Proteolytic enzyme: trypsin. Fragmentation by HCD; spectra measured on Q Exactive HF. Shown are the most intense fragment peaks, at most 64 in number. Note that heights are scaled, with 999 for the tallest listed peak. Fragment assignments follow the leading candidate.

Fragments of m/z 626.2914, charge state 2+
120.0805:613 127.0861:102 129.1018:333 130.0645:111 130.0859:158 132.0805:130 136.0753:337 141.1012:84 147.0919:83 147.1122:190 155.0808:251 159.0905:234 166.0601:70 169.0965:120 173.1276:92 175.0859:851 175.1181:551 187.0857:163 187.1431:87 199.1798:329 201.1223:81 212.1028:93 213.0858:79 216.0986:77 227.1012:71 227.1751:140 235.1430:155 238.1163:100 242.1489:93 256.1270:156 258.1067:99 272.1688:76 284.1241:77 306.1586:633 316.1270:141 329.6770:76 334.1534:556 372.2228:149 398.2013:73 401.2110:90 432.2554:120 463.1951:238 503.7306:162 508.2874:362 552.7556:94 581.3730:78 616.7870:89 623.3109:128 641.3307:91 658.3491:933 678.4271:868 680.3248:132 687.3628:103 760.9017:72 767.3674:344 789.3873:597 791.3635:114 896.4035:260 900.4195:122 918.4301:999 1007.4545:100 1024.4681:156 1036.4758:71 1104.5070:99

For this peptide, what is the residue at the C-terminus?
It is arginine (R).

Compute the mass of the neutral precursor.
1250.568 Da. Working: subtract the proton mass 1.00728 from the m/z, then multiply by 2.

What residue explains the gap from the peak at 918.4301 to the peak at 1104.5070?
Taking the difference yields 186.0769, in agreement with tryptophan (W), residue mass 186.0793.

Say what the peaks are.
120.0805 = immonium F, 159.0905 = immonium W, 175.1181 = y1, 227.1012 = internal PE, 306.1586 = a2, 316.1270 = internal WE, 329.6770 = y5^2, 334.1534 = b2, 432.2554 = y3, 463.1951 = b3, 552.7556 = y8^2, 658.3491 = y5, 789.3873 = y6, 900.4195 = y7-H2O, 918.4301 = y7, 1104.5070 = y8

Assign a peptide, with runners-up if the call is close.
#1 FWEMPEKER - 99%

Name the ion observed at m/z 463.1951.
m/z 463.1951 corresponds to b3, i.e. the first 3 residues (FWE), charge 1+.

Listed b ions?
b2 and b3.

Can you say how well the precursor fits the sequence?
The calculated m/z equals 626.2950; accordingly, the error equals -5.7 ppm.